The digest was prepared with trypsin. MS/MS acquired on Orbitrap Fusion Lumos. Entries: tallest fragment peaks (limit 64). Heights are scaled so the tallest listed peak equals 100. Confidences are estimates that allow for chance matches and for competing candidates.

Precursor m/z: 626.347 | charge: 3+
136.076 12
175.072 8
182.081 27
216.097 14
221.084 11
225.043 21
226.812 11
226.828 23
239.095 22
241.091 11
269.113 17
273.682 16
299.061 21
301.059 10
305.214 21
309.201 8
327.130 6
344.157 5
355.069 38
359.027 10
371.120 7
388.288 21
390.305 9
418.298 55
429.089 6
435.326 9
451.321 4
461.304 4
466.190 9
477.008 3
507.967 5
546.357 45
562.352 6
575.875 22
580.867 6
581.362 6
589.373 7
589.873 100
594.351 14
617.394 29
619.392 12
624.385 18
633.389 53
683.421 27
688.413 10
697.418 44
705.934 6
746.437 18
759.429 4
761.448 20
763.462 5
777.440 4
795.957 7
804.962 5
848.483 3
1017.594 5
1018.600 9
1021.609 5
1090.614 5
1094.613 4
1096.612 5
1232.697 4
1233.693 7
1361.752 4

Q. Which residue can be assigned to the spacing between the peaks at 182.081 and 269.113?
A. The gap is 87.032, which matches serine (S), residue mass 87.032.

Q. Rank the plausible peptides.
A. (tmtpro)-IQAEK(tmtpro)SQQSSY
Estimated probability: 0.99

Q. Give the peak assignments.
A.
immonium Y: 136.076
internal-SS: 175.072
y1: 182.081
internal-SQ: 216.097
y2: 269.113
whole tag: 305.214
internal-SQQ: 344.157
a1: 390.305
b1: 418.298
y4-H2O: 466.190
b2: 546.357
internal-EK(tmtpro): 562.352
b5-H2O²⁺: 580.867
b5-NH3²⁺: 581.362
b5²⁺: 589.873
b3: 617.394
b6-H2O²⁺: 624.385
b6²⁺: 633.389
b7-H2O²⁺: 688.413
b7²⁺: 697.418
b4: 746.437
b8²⁺: 761.448
internal-EK(tmtpro)SQ: 777.440
b9-H2O²⁺: 795.957
b9²⁺: 804.962
b10²⁺: 848.483

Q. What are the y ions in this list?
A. y1 and y2.

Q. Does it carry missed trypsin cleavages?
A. Cleavage was missed after K5, for a total of 1.